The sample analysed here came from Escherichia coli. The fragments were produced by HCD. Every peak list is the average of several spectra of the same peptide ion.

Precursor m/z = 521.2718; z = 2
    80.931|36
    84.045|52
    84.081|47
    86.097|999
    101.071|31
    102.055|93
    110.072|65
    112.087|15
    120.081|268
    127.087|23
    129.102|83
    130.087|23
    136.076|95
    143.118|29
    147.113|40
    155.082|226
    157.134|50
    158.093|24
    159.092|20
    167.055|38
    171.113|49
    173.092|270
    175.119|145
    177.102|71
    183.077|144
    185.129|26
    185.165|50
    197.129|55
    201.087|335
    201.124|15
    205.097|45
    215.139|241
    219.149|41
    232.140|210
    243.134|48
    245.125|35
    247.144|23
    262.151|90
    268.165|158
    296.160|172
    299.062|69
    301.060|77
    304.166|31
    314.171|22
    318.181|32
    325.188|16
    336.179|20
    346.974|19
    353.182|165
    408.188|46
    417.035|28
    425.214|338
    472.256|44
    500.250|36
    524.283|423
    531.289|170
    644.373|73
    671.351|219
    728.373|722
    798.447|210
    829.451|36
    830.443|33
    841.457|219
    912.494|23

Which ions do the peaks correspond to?
* 175.12 = y1
* 262.15 = y2
* 425.21 = y3
* 524.28 = y4
* 671.35 = y5
* 336.18 = y5^2
* 728.37 = y6
* 841.46 = y7
* 912.49 = y8
* 201.09 = b2
* 314.17 = b3
* 158.09 = y1-17
* 245.13 = y2-17
* 408.19 = y3-17
* 183.08 = b2-18
* 296.16 = b3-18
* 353.18 = b4-18
* 500.25 = b5-18
* 102.06 = a1
* 173.09 = a2
* 143.12 = internal LG-28
* 157.13 = internal AL-28
* 171.11 = internal LG
* 177.10 = internal GF-28
* 185.13 = internal AL
* 205.10 = internal GF
* 219.15 = internal FV-28
* 247.14 = internal FV
* 304.17 = internal GFV
* 318.18 = internal LGF
* 84.05 = imm E-18
* 86.10 = imm L/I
* 112.09 = imm R-17
* 120.08 = imm F
* 136.08 = imm Y

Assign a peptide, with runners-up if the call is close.
EALGFVYSR (confident, 99%)

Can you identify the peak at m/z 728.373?
The peak at m/z 728.373 is y6: the last 6 residues (GFVYSR), charge 1+.

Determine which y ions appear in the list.
y1, y2, y3, y4, y5, y6, y7 and y8.

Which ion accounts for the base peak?
It is imm L/I at m/z 86.097: the immonium ion of leucine or isoleucine.

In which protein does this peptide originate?
Uncharacterized protein YgfM (ygfM, P64557), residues 87 to 95.